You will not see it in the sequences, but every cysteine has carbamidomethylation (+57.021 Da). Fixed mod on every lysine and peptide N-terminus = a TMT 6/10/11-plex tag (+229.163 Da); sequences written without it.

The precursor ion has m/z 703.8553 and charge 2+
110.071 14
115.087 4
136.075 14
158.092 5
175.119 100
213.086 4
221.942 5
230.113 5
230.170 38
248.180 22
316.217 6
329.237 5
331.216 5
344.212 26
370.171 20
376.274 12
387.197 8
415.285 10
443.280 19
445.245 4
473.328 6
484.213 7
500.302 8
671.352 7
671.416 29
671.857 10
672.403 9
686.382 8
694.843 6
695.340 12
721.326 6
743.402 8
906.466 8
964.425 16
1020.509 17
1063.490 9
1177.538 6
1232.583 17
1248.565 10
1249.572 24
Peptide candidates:
1. NVGWGYNPDR (prob. 0.99)
Modified residues: only the fixed ones; Elemental formula: C60[13C]4H92N17[15N]O18; Explained intensity: 68%; Bond coverage: 8 of 9; Order not shown by the fragments: P8-D9
Identified fragments: 175.119 [y1] | 230.170 [tag ion] | 344.212 [b1] | 370.171 [y3-17] | 443.280 [b2] | 1020.509 [b7] | 1232.583 [b9] | 964.425 [y8] | 136.075 [immonium Y] | 695.340 [p-17^2] | 415.285 [a2] | 1063.490 [y9] | 500.302 [b3] | 387.197 [y3] | 743.402 [b5] | 686.382 [b4] | 906.466 [b6] | 484.213 [y4-17] | 316.217 [a1] | 694.843 [p-18^2] | 721.326 [y6] | 158.092 [y1-17] | 213.086 [int(PD)]

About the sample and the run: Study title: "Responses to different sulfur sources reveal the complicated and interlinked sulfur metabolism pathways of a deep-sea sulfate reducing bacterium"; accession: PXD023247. Taxonomy: Oceanidesulfovibrio marinus. Experimental condition: run type: fraction series; strain: CS1; material: cells. Digest: trypsin. Setup: Q Exactive Plus, HCD.